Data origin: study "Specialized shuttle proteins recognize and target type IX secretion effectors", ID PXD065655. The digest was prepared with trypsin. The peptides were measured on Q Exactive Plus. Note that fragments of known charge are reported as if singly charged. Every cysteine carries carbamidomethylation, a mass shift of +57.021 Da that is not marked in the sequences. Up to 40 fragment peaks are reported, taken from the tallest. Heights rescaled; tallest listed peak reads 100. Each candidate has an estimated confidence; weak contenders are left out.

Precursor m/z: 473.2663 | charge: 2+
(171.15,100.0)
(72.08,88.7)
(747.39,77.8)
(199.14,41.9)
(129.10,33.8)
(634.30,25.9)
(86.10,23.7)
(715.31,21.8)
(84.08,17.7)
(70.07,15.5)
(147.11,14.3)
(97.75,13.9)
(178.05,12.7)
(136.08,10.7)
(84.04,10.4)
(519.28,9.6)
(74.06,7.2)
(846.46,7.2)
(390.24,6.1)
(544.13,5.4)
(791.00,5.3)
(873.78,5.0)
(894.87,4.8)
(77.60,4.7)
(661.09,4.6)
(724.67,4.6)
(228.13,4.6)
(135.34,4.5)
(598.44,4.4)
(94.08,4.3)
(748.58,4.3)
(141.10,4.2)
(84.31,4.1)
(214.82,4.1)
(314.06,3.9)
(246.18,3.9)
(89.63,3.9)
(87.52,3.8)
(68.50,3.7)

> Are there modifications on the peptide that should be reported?
Yes. What should be reported: deamidation on N4.

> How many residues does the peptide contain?
Length: 8 residues.

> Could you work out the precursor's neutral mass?
944.518 Da = 2 × (m/z − 1.00728).

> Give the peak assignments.
147.11 = y1 +K, 390.24 = y3 +KD, 519.28 = y4 +E, 634.30 = y5 +N(deam), 747.39 = y6 +L, 846.46 = y7 +V, 199.14 = b2 +VV, 129.10 = y1-H2O, 171.15 = a2, 72.08 = V immonium, 84.04 = E-H2O immonium, 84.08 = K-NH3 immonium, 86.10 = L/I immonium

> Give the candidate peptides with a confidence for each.
VVLN(deam)EKDK
Posterior probability: 0.99

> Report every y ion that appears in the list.
y1, y3, y4, y5, y6 and y7.

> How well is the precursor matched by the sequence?
We calculate m/z 473.2662, so the error is +0.2 ppm.

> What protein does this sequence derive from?
S9 family peptidase (BKM63_08090, A0A1J7BVX4), residues 313 to 320; the same sequence is also encoded elsewhere (other genes: 1).

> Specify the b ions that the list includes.
b2.